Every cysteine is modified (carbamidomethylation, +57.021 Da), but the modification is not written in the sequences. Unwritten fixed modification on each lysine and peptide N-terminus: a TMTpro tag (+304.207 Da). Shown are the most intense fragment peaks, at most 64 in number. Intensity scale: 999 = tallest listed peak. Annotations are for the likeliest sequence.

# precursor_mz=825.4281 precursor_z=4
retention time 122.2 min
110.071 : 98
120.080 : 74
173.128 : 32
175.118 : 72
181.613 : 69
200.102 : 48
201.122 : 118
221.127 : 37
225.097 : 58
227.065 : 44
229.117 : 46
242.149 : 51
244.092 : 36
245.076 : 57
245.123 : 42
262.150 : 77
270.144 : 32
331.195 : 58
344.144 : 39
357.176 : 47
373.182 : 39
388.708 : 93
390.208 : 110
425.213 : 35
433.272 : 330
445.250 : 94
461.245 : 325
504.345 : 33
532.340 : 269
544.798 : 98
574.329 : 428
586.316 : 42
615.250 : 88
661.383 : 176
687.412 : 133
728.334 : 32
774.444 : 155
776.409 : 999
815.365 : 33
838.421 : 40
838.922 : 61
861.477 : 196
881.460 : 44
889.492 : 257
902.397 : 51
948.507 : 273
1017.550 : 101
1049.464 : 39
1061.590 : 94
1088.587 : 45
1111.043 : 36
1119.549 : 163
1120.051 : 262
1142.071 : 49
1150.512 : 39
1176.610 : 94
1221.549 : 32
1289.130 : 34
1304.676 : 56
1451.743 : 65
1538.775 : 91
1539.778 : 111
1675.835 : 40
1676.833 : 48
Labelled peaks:
175.12 → y1 +R
262.15 → y2 +S
390.21 → y3 +Q
461.25 → y4 +A
574.33 → y5 +L
687.41 → y6 +I
774.44 → y7 +S
861.48 → y8 +S
948.51 → y9 +S
1061.59 → y10 +L
1176.61 → y11 +D
1304.68 → y12 +Q
1451.74 → y13 +F
1538.78 → y14 +S
1675.84 → y15 +H
838.42 → y15^2
433.27 → b1 +Q
532.34 → b2 +V
661.38 → b3 +E
776.41 → b4 +D
889.49 → b5 +L
1017.55 → b6 +Q
1088.59 → b7 +A
1119.55 → b17^2
245.12 → y2-NH3
373.18 → y3-NH3
1111.04 → b17-NH3^2
504.35 → a2
173.13 → int SI-CO
200.10 → int QA
201.12 → int SI
225.10 → int HS
227.07 → int ED-H2O
229.12 → int VE
242.15 → int LQ
244.09 → int QD
245.08 → int ED
344.14 → int VED
357.18 → int DLQ
425.21 → int SSIH
110.07 → immonium H
120.08 → immonium F
838.92 → y15^2+i
1120.05 → b17^2+i
1539.78 → y14+i
1676.83 → y15+i
Call: QVEDLQATFSSIHSFQDLSSSILAQSR - high, 99%
Share of listed intensity explained: 86%
Source protein: Perilipin-3 (PLIN3, O60664)
Protein positions: 365-391
Observed mass: 3297.683 Da
Residues whose order the peaks leave open: T8-I12

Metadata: Source species: Homo sapiens. enzyme=trypsin. Measured on Orbitrap Eclipse (HCD).